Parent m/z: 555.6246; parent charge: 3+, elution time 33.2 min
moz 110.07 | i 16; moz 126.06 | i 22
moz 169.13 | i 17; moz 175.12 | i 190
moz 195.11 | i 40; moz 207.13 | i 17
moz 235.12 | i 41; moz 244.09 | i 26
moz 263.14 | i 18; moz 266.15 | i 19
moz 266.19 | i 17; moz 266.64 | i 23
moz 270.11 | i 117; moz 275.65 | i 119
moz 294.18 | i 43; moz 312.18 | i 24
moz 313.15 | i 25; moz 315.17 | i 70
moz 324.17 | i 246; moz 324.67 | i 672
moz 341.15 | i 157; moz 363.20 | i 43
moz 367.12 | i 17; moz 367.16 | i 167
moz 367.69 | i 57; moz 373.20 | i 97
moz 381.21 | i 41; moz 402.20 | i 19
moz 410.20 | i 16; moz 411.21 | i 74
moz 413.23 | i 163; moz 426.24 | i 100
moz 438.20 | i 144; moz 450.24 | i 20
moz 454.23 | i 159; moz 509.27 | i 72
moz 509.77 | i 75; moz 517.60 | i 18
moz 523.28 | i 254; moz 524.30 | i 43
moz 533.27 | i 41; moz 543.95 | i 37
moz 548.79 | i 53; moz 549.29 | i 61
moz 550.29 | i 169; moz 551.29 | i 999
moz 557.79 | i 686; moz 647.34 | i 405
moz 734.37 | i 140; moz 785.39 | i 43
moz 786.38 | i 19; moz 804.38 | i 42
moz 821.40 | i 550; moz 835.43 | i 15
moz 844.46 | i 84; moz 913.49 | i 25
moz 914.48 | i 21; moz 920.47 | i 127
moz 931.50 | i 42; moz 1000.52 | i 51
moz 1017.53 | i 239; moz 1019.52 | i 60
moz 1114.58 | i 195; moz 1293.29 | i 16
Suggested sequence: PPGDALPPVSSPHTHR - very high
PTMs: none; Formula: C73H113N23O22; Calculated monoisotopic mass: 1663.8431 Da; Precursor mass error: +5.4 ppm; Backbone bonds with an ion: 13 of 15; From protein: Epidermal growth factor receptor kinase substrate 8-like protein 2 (EPS8L2, Q9H6S3); Residues: 470-485; Observed mass: 1663.852 Da
Matched peaks: 110.07 imm H | 175.12 y1 | 195.11 b2 | 207.13 int(PH-CO) | 235.12 int(PH) | 244.09 int(GDA) | 266.64 y4-H2O^2+ | 270.11 int(PGD) | 275.65 y4^2+ | 294.18 int(PPV) | 312.18 y2 | 315.17 y5-H2O^2+ | 324.17 y5^2+ | 341.15 int(PGDA) | 367.16 b4 | 367.69 y6^2+ | 381.21 int(PPVS) | 402.20 y7-H2O^2+ | 410.20 a5 | 411.21 y7^2+ | 413.23 y3 | 438.20 b5 | 454.23 int(PGDAL) | 509.27 y9^2+ | 509.77 y9^2+ M+1 | 533.27 b6-H2O | 548.79 y10-H2O^2+ | 549.29 y10-H2O^2+ M+1 | 550.29 y4 | 551.29 b6 | 557.79 y10^2+ | 647.34 y5 | 734.37 y6 | 804.38 y7-NH3 | 821.40 y7 | 844.46 b9 | 913.49 b10-H2O | 920.47 y8 | 931.50 b10 | 1000.52 b11-H2O | 1017.53 y9 | 1114.58 y10

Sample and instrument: Organism: Homo sapiens. Fragmentation used: HCD.